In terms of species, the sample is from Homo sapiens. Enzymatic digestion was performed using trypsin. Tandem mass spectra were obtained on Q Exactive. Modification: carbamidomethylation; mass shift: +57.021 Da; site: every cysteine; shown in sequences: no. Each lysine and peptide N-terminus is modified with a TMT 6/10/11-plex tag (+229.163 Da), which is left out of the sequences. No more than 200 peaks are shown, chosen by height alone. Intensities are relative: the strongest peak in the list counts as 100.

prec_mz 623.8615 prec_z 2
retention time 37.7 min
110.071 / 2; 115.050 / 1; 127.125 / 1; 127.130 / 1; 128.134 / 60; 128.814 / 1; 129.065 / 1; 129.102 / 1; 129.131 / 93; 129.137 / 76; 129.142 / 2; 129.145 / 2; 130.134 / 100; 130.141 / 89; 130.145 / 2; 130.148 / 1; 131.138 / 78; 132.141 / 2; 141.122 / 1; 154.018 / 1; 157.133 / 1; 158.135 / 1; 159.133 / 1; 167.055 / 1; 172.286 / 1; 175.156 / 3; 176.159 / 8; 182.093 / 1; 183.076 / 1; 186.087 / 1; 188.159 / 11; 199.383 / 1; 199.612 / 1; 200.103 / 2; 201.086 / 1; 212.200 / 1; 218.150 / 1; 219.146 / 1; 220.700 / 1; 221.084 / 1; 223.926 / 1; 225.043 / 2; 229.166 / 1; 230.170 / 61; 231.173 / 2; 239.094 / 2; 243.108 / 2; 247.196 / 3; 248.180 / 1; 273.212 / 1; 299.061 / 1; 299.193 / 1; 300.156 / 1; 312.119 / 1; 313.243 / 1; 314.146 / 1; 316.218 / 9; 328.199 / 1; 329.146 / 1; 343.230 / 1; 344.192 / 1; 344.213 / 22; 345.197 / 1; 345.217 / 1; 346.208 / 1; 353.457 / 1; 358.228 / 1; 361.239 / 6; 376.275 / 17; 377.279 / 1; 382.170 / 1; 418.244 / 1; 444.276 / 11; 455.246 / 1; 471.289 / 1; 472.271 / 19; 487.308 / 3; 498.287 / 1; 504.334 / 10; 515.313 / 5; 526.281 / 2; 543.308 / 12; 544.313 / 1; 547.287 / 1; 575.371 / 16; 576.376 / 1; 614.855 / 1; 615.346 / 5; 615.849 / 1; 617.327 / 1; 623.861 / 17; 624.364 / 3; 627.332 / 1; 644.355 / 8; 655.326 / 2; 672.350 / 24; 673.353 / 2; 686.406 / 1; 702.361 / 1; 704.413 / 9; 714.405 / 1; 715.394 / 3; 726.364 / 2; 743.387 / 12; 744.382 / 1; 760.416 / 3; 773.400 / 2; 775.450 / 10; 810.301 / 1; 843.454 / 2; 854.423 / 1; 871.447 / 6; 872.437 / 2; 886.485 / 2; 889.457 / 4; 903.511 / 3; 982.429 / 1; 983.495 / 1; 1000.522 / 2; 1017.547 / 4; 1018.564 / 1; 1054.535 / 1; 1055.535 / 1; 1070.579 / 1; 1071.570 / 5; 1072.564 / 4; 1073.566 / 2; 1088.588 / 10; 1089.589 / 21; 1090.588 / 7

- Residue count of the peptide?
  A total of 7 residues.

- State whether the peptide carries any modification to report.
  No, nothing to report.

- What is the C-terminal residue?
  K (lysine).

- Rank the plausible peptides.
  NQAEAQK
ID confidence: 99%

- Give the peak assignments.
  130.134: tag reporter
129.131: tag reporter
130.141: tag reporter
131.138: tag reporter
129.137: tag reporter
230.170: tag ion
128.134: tag reporter
672.350: b4
344.213: b1
472.271: b2
623.861: precursor^2
376.275: y1
575.371: y3
743.387: b5
543.308: b3
444.276: a2
775.450: y5
504.334: y2
704.413: y4
316.218: a1
644.355: a4
871.447: b6
515.313: a3
615.346: precursor-17^2
903.511: y6
487.308: y2-17
715.394: a5
624.364: precursor^2+i
130.145: tag reporter
843.454: a6
200.103: internal-QA
886.485: y6-17
673.353: b4+i
726.364: b5-17
231.173: tag ion+i
129.142: tag reporter
655.326: b4-17
526.281: b3-17
132.141: tag reporter+i
129.145: tag reporter
615.849: precursor-17^2+i
130.148: tag reporter
686.406: y4-18
201.086: internal-AE
377.279: y1+i
329.146: internal-QAE
854.423: b6-17
544.313: b3+i
576.376: y3+i
345.217: b1+i
455.246: b2-17
614.855: precursor-18^2
127.125: tag reporter
183.076: internal-AE-18
127.130: tag reporter

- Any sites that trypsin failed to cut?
  No.

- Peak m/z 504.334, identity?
  Identity of m/z 504.334: y2 - the last 2 residues (QK), charge 1+.